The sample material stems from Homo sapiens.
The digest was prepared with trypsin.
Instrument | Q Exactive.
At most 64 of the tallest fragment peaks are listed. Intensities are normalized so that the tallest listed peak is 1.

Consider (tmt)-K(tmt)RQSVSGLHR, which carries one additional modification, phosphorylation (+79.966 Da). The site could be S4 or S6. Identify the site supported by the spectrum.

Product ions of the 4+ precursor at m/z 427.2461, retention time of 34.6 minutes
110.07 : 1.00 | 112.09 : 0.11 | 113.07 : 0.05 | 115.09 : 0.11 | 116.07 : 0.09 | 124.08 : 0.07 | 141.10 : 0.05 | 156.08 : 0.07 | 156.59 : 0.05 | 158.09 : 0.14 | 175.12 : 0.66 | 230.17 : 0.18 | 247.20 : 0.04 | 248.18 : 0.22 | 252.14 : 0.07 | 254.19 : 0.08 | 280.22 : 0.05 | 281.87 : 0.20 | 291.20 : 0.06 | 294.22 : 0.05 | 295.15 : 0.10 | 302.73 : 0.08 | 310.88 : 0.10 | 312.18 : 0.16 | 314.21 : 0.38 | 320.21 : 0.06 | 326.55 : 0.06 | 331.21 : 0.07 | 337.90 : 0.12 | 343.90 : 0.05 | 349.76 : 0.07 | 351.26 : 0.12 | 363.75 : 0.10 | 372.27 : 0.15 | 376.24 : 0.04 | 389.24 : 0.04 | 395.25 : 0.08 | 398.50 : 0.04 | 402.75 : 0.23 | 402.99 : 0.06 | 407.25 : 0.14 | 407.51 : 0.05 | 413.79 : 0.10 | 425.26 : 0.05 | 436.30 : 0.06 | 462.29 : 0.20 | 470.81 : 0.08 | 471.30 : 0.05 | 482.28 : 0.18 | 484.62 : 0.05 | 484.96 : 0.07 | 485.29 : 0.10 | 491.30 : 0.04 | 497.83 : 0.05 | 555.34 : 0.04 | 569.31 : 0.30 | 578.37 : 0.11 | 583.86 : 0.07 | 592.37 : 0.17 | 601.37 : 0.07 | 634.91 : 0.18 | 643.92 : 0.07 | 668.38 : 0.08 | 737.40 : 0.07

y5 at 569.31 and y6 at 668.38 can be explained by S4 but not by S6. The site of modification is S4; the peptide is (tmt)-K(tmt)RQS(ph)VSGLHR.

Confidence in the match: 0.99
Matched peaks: 110.07 [H immonium]; 112.09 [R-NH3 immonium]; 156.59 [y2 2+]; 158.09 [y1-NH3]; 175.12 [y1]; 230.17 [whole tag]; 291.20 [b3 3+]; 294.22 [b1 2+]; 295.15 [y2-NH3]; 312.18 [y2]; 363.75 [b2-NH3 2+]; 372.27 [b2 2+]; 402.75 [precursor-H3PO4 4+]; 425.26 [y3]; 436.30 [b3 2+]; 470.81 [b4-H3PO4 2+]; 482.28 [y4]; 569.31 [y5]; 592.37 [b7-H3PO4 2+]; 668.38 [y6]; 737.40 [y7-H3PO4]